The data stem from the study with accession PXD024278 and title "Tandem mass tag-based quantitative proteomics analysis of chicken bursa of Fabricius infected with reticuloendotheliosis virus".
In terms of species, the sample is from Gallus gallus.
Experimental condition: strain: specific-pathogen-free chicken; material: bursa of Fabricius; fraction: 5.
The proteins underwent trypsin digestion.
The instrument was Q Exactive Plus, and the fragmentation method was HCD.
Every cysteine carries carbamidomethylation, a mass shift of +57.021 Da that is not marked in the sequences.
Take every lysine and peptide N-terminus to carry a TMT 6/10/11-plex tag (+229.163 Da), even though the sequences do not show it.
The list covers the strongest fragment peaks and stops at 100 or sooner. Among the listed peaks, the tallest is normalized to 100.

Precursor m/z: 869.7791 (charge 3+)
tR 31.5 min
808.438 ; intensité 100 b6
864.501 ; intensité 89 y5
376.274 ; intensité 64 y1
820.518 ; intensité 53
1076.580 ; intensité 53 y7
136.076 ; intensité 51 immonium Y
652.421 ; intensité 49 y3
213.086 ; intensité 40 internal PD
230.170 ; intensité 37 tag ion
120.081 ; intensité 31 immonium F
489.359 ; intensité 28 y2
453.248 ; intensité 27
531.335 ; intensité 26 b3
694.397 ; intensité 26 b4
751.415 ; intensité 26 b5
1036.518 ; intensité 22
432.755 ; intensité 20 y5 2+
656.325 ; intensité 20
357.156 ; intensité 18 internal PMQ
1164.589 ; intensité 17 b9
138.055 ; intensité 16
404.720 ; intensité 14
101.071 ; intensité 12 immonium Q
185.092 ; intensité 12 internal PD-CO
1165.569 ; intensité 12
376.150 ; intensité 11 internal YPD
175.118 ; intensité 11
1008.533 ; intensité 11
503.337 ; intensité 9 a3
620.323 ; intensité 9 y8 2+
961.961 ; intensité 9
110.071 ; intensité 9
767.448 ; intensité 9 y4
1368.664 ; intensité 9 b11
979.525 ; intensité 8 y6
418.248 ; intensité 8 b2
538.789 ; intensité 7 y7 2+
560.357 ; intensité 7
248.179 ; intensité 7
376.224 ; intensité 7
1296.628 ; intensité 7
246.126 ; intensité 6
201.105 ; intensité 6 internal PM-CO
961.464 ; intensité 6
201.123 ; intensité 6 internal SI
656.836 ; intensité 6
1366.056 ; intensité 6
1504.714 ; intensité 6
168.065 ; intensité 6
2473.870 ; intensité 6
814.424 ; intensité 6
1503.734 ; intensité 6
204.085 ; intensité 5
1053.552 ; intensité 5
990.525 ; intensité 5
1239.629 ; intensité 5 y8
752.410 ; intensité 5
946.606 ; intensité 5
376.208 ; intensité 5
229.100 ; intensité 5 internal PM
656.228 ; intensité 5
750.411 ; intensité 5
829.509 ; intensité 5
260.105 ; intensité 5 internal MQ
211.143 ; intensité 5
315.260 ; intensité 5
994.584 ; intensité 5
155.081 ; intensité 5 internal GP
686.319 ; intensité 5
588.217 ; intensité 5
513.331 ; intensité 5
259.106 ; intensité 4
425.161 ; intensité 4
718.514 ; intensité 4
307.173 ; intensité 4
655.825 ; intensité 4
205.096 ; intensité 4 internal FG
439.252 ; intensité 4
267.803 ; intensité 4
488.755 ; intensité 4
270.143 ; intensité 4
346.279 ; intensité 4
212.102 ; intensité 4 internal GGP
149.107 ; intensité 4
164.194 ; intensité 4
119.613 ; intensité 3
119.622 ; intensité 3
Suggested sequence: TSIYGGPMQFGYPDPDYLK, secure
Modified residues: only the fixed ones
Formula: C116[13C]8H181N23[15N]2O34S
Theoretical neutral mass: 2606.3133 Da
Mass error: +0.8 ppm
Bonds covered: 14 of 18
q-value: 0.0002
From protein: E3 ubiquitin-protein ligase (DTX3L, A0A8V0ZF21)
Location: 707-725
Order not fixed by the main ion series: T1-S2, P7-Q9, F10-G11